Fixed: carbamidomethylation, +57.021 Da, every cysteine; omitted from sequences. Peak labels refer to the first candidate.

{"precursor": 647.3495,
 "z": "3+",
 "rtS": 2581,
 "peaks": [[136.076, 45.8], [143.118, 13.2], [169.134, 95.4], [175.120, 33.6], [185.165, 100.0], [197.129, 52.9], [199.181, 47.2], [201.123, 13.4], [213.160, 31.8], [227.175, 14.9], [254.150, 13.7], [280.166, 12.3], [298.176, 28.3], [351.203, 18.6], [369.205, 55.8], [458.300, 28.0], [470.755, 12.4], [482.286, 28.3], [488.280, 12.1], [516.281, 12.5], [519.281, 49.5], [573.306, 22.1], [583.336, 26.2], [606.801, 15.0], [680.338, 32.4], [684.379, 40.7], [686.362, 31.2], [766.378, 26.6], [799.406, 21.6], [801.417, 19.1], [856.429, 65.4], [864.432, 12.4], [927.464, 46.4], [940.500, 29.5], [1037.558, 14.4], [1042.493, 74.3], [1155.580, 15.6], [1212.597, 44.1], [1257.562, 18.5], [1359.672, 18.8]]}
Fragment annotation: 185.165 a2; 169.134 internal VP-CO; 1042.493 y10; 856.429 y8; 369.205 y3; 197.129 internal VP; 927.464 y9; 1212.597 y12; 684.379 y6; 175.120 y1; 680.338 y13++; 213.160 b2; 298.176 internal PVT; 482.286 y4; 766.378 y15++; 583.336 y5; 573.306 internal PVTAFG; 799.406 y7; 1359.672 y13; 1155.580 y11; 606.801 y12++; 201.123 internal VT; 516.281 internal PVTAF; 864.432 y17++; 280.166 internal PVT-H2O
Likeliest peptide: IVPVTAFGIDAGDTTLGHR
How sure: almost certain
Also possible: -
Calculated monoisotopic mass: 1939.0163 Da | Mass error: +5.3 ppm | Share of listed intensity explained: 72% | Backbone bonds with an ion: 14 of 18 | Precursor neutral mass: 1939.027 Da

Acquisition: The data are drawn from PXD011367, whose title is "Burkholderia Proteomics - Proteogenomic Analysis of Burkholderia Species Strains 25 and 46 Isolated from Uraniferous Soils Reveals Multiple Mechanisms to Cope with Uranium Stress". The sample is from Burkholderia sp. H5.7(2011). Sample details: strain: SRS-46; genome: SAMN08567954; material: cells; treatment: uranyl nitrate; dose: 1000 µM uranium; time: 1 day; medium: 4 M medium with 0.04% yeast extract. The proteins were cleaved with trypsin. Spectra were acquired on Q Exactive.